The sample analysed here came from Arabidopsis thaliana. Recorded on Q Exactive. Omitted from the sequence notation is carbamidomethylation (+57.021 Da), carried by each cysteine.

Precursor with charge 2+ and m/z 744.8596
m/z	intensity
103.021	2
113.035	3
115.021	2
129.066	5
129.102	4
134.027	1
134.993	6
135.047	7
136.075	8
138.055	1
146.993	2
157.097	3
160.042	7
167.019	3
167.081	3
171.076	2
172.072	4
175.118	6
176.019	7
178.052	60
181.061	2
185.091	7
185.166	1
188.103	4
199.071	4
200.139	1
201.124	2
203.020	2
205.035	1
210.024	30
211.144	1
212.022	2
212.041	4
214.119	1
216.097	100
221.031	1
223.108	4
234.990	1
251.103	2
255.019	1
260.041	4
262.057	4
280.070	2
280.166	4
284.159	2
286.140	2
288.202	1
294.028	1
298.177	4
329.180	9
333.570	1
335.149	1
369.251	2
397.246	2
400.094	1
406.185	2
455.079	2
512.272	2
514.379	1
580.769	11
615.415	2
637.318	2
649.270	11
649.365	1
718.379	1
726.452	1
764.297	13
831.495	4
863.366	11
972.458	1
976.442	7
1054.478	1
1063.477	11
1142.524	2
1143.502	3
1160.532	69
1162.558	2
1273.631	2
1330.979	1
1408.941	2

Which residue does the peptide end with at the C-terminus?
That is arginine (R).

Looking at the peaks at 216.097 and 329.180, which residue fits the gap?
The interval measures 113.083 and matches leucine or isoleucine (L/I), residue mass 113.084.

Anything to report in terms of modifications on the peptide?
No modifications to list.

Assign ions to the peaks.
157.097 [internal PS-CO], 167.081 [internal PS-H2O], 175.118 [y1], 185.091 [internal PS], 188.103 [a2], 199.071 [b2-NH3], 201.124 [internal SL], 211.144 [internal IP], 216.097 [b2], 280.166 [internal IPS-H2O], 298.177 [internal IPS], 329.180 [b3], 335.149 [y2], 397.246 [internal PSLV], 406.185 [y3], 512.272 [internal PSLVD], 580.769 [y10(2+)], 637.318 [y11(2+)], 649.270 [y5], 764.297 [y6], 863.366 [y7], 976.442 [y8], 1063.477 [y9], 1142.524 [y10-H2O], 1143.502 [y10-NH3], 1160.532 [y10]

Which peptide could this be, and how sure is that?
TNIPSLVDNEACR
Estimated confidence: high

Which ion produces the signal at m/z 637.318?
The signal at m/z 637.318 corresponds to y11(2+), namely the last 11 residues (IPSLVDNEACR), charge 2+.

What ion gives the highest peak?
m/z 216.097 = b2; the first 2 residues (TN), charge 1+.